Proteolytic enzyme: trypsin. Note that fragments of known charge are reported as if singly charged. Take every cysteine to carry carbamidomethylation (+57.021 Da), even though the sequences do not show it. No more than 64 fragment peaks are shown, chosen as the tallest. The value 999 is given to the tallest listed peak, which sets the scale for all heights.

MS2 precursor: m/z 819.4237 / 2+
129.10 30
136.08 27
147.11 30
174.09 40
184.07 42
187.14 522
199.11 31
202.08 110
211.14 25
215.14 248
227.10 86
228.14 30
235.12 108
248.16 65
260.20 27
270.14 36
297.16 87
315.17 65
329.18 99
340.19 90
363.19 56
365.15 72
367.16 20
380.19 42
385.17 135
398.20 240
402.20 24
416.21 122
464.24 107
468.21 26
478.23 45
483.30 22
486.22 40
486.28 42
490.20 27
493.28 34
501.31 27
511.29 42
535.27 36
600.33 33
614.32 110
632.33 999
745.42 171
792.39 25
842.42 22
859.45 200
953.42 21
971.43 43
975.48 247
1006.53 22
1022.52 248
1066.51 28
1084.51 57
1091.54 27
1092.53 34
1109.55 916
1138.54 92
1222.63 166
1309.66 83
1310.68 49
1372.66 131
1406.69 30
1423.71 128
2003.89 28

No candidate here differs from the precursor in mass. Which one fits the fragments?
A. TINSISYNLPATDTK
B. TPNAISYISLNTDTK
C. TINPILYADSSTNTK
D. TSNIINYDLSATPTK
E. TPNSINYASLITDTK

The answer is TINSISYNLPATDTK, option A.

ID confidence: 99%
Ions assigned: 147.11 y1 +K | 248.16 y2 +T | 363.19 y3 +D | 464.24 y4 +T | 535.27 y5 +A | 632.33 y6 +P | 859.45 y8 +NL | 1022.52 y9 +Y | 1109.55 y10 +S | 1222.63 y11 +I | 1309.66 y12 +S | 1423.71 y13 +N | 215.14 b2 +TI | 329.18 b3 +N | 416.21 b4 +S | 1006.53 b9 | 129.10 y1-H2O | 614.32 y6-H2O | 842.42 y8-NH3 | 1091.54 y10-H2O | 1092.53 y10-NH3 | 1406.69 y13-NH3 | 398.20 b4-H2O | 511.29 b5-H2O | 187.14 a2 | 174.09 internal NS-CO | 184.07 internal NS-H2O | 202.08 internal NS | 211.14 internal LP | 228.14 internal IN | 270.14 internal PAT | 297.16 internal INS-H2O | 315.17 internal INS | 365.15 internal SYN | 385.17 internal PATD | 402.20 internal NSIS | 478.23 internal ISYN | 486.22 internal PATDT | 136.08 imm(Y)